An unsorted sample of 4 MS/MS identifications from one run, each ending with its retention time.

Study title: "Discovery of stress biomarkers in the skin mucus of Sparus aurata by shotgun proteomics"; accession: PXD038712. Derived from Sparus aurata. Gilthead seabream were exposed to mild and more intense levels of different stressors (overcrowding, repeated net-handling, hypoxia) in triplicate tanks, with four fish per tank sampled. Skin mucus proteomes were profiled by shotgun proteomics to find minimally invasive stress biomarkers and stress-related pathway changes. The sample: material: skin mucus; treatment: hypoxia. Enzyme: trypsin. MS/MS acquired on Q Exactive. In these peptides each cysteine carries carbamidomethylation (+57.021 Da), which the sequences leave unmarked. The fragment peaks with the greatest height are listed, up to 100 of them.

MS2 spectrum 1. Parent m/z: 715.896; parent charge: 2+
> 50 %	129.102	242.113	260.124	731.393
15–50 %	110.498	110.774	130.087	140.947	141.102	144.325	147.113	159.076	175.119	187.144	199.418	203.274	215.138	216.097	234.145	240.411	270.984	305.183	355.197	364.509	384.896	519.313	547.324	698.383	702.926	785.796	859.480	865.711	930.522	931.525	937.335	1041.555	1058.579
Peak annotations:
147.11  y1 +K
234.15  y2 +S
305.18  y3 +A
519.31  y5 +TL
731.39  y7 +PD
859.48  y8 +K
930.52  y9 +A
1058.58  y10 +Q
159.08  b2 +SA
260.12  b3 +T
129.10  y1-H2O
130.09  y1-NH3
1041.56  y10-NH3
242.11  b3-H2O
355.20  b4-H2O
187.14  internal TI-CO
215.14  internal TI
931.53  y9 isotope
ID: SATIQAKPDTLASK, high, 99%
RT (min): 22.3

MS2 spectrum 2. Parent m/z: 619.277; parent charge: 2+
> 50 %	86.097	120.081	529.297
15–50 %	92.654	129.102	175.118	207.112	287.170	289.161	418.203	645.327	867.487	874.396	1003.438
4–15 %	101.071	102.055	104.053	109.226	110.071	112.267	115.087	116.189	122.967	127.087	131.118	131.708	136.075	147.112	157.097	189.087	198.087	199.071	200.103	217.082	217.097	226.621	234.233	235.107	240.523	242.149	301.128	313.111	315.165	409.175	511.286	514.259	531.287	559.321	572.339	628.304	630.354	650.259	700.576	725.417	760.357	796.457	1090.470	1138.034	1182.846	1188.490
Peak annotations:
175.12  y1 +R
289.16  y2 +N
418.20  y3 +E
531.29  y4 +L
645.33  y5 +N
760.36  y6 +D
874.40  y7 +N
1003.44  y8 +E
1090.47  y9 +S
235.11  b2 +FS
514.26  y4-NH3
628.30  y5-NH3
217.10  b2-H2O
207.11  a2
189.09  internal SE-CO
199.07  internal SE-H2O
217.08  internal SE
86.10  immonium L/I
102.06  immonium E
120.08  immonium F
ID: FSENDNLENR, high, 99%
RT (min): 27.8

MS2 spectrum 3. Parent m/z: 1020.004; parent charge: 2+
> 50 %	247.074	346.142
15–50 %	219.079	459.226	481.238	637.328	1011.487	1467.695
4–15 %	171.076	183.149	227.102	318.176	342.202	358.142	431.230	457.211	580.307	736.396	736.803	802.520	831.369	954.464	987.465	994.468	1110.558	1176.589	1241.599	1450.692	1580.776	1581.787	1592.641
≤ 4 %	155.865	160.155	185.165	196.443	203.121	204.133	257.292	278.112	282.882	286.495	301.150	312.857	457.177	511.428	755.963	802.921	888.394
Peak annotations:
204.13  y2 +GK
318.18  y3 +N
481.24  y4 +Y
580.31  y5 +V
637.33  y6 +G
736.40  y7 +V
954.46  y9 +SM
1011.49  y10 +G
1110.56  y11 +V
1241.60  y12 +M
1467.70  y14 +PE
1580.78  y15 +L
247.07  b2 +DM
346.14  b3 +V
459.23  b4 +I
301.15  y3-NH3
994.47  y10-NH3
219.08  a2
431.23  a4
227.10  internal PE
278.11  internal YN
358.14  internal PEM
457.21  internal PEMV
1581.79  y15 isotope
ID: DMVILPEMVGSMVGVYNGK, high, 99%
RT (min): 145.3

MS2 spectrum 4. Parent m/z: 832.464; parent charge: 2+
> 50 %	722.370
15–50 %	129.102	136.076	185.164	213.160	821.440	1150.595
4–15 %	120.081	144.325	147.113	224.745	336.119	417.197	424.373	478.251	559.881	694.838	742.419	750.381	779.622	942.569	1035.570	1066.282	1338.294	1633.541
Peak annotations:
147.11  y1 +K
478.25  y4 +ETT
722.37  y6 +PF
821.44  y7 +V
1035.57  y9 +TI
1150.60  y10 +D
213.16  b2 +LV
129.10  y1-H2O
185.16  a2
417.20  internal TSLD
120.08  immonium F
ID: LVTSLDTIVPFETTK, high, 99%
RT (min): 117.1